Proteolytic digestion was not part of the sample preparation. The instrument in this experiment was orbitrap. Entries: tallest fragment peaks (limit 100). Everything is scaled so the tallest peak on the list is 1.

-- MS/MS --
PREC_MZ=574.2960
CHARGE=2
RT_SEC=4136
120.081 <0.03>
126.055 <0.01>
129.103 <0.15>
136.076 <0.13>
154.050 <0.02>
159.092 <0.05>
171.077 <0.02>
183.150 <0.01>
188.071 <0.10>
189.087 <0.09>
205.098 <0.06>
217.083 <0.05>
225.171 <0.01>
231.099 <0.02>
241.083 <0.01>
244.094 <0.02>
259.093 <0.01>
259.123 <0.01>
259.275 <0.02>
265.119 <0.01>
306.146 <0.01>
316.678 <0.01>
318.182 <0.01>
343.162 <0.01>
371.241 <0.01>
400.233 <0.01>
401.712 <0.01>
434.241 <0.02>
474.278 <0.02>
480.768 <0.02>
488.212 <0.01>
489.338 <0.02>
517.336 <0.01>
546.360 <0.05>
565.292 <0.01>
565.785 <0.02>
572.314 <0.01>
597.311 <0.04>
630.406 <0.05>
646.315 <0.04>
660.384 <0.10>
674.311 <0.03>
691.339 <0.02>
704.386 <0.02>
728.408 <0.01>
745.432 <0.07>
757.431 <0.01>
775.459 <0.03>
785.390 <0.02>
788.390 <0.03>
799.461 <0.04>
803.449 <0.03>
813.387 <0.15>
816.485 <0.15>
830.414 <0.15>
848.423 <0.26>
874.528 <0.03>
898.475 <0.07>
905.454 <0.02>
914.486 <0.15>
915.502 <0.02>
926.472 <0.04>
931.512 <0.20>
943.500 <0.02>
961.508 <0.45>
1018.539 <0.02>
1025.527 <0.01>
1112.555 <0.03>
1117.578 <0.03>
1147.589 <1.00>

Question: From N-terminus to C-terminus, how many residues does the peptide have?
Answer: Its length is 9 residues.

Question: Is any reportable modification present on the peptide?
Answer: No.

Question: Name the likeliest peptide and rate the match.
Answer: SEDRSVRIW, probability 99%

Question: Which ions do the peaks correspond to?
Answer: 205.098 is y1; 318.182 is y2; 474.278 is y3; 660.384 is y5; 816.485 is y6; 931.512 is y7; 217.083 is b2; 488.212 is b4; 674.311 is b6; 830.414 is b7; 943.500 is b8; 799.461 is y6-NH3; 400.233 is y6-NH3++; 914.486 is y7-NH3; 813.387 is b7-NH3; 926.472 is b8-NH3; 189.087 is a2; 646.315 is a6; 915.502 is a8; 565.292 is precursor-H2O++; 565.785 is precursor-NH3++; 1147.589 is precursor; 159.092 is Imm-W